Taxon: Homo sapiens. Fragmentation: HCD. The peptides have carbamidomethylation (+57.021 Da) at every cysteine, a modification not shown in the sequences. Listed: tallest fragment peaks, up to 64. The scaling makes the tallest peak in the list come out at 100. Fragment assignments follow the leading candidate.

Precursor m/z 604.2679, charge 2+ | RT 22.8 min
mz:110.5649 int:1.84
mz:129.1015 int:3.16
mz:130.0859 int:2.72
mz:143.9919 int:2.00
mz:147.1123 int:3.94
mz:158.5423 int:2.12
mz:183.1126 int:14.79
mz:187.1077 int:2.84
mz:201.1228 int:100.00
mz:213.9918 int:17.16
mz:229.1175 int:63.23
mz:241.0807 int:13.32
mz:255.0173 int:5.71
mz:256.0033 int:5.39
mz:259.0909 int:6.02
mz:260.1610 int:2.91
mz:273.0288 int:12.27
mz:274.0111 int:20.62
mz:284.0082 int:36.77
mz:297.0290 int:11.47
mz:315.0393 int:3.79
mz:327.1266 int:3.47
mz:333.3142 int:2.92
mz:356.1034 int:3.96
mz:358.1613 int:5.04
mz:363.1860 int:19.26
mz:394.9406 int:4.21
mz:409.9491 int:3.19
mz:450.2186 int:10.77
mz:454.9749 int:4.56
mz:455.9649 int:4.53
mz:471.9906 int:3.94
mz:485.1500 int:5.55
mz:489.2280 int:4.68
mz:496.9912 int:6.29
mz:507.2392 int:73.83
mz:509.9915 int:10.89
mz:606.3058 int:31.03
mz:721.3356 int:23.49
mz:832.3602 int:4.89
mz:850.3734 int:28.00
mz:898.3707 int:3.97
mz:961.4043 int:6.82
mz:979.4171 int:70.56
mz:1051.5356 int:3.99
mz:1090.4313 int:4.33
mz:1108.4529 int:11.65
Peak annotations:
y1-H2O 129.1015
y1-NH3 130.0859
y1 147.1123
a2 201.1228
b2 229.1175
internal EE-H2O 241.0807
internal EE 259.0909
b3 358.1613
y3 363.1860
y4 450.2186
y5-H2O 489.2280
y5 507.2392
y6 606.3058
y7 721.3356
y8-H2O 832.3602
y8 850.3734
y9-H2O 961.4043
y9 979.4171
y10 1108.4529
Putative IDs:
* VEEEDVGSSEK - almost certain, 99%
Theoretical neutral mass: 1206.5252 Da | Error: -3.3 ppm | Bond coverage: 9 of 10 | Protein: Tripartite motif-containing protein 16 (TRIM16, O95361) | Residues whose order the peaks leave open: S9-E10